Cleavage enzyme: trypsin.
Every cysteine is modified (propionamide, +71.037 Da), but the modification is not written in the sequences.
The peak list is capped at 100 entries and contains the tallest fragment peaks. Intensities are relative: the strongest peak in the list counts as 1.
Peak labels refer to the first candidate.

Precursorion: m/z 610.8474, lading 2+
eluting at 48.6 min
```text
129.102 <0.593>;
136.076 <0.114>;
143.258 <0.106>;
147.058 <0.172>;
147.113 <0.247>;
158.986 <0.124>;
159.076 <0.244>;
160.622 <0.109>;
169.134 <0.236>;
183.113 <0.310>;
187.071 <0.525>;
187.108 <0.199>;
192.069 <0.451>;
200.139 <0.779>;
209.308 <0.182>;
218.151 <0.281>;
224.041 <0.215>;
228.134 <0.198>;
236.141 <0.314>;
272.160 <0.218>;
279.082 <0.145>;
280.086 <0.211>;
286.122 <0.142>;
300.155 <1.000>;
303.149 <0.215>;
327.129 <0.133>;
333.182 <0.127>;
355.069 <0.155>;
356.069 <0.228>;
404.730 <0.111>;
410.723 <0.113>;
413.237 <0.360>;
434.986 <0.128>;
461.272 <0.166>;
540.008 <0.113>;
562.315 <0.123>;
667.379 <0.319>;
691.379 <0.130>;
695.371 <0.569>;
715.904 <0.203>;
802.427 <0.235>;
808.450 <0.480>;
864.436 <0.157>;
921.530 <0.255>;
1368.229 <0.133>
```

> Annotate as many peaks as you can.
y1-H2O: 129.10
y1: 147.11
a2: 159.08
b2: 187.07
y2-H2O: 200.14
y2: 218.15
a3: 272.16
b3: 300.16
y3: 333.18
y7++: 404.73
b4: 413.24
y4: 461.27
y6: 695.37
y7: 808.45
y8: 921.53

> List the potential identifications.
DALLLSFKDAK
Probability: 0.99

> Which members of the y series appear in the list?
y1, y2, y3, y4, y6, y7 and y8.

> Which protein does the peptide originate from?
Cleavage and polyadenylation specificity factor subunit 1 (Cpsf1, Q9EPU4), residues 92 to 102.

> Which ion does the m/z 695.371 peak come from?
m/z 695.371 is due to y6, that is, the last 6 residues (SFKDAK), charge 1+.